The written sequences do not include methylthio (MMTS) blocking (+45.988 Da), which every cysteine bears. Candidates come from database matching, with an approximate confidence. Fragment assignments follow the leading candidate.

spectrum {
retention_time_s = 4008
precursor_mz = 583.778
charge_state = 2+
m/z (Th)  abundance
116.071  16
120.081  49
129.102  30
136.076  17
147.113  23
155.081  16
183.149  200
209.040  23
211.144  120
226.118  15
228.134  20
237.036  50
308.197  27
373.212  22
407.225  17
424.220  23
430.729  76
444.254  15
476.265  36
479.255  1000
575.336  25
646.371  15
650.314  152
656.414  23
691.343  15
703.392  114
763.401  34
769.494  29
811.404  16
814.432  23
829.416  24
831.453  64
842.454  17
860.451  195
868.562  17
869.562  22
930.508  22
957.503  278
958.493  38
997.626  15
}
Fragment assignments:
| m/z | ion |
|---|---|
| 476.265 | y4 |
| 575.336 | y5 +V |
| 646.371 | y6 +A |
| 703.392 | y7 +G |
| 831.453 | y8 +Q |
| 237.036 | b2 +SC |
| 209.040 | a2 |
Peptide: SCVQGAVGMLR (good)
Mods: only the fixed ones
Monoisotopic mass: 1165.5406 Da
Explained intensity: 11%
Backbone bonds with an ion: 6 of 10
Neutral mass: 1165.541 Da

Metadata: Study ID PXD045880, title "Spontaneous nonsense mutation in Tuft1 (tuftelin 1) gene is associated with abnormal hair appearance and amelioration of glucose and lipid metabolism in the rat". Derived from Rattus norvegicus. The sample: strain: BXH6 recombinant inbred; material: liver; genotype: Tuft1 nonsense mutant. Proteins were subjected to digestion with trypsin. Run on Orbitrap Exploris 480, fragmented with HCD.